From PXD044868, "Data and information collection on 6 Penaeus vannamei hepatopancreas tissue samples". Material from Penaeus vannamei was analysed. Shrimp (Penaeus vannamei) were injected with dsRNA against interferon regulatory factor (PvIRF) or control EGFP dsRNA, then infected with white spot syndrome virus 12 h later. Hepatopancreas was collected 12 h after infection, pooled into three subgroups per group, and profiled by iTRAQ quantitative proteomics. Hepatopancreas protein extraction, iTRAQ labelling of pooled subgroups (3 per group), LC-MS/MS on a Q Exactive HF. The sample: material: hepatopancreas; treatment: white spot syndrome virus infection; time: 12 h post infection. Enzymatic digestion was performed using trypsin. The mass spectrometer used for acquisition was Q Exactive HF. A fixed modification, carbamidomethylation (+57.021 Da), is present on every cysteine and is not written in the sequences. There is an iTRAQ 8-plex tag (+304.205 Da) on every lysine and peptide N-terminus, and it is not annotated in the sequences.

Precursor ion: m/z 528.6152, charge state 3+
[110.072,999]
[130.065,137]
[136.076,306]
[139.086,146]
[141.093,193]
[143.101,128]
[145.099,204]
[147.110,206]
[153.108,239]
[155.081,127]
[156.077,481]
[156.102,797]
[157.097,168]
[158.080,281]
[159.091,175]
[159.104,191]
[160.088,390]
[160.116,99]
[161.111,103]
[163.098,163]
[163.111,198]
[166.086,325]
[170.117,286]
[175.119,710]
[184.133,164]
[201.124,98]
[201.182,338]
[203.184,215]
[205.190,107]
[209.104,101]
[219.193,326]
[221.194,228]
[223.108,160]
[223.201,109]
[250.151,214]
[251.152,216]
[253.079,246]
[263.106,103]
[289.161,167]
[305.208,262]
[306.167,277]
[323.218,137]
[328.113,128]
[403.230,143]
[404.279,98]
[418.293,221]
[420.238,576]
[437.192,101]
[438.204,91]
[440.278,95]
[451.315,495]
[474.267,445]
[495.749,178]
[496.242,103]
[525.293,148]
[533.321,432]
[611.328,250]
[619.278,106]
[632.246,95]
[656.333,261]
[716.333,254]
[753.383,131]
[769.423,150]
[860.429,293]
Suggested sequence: DLPDDLHALDR 99%
Formula: C61[13C]7H110N19[15N]O23 | Error: -1.3 ppm | Intensity explained: 28% | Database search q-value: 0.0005 | From protein: Vascular endothelial growth factor 2 (VEGF2, A0A0S1LII1) | Position in protein: 78-88 | Organism: Penaeus vannamei | Specificity: one end was not made by the enzyme | Order not fixed by the main ion series: P3-D5, L9-D10
What each peak is: 110.072 (immonium H); 175.119 (y1); 306.167 (y5++); 328.113 (internal PDD); 403.230 (y3); 420.238 (b1); 474.267 (y4); 533.321 (b2); 611.328 (y5); 860.429 (b5)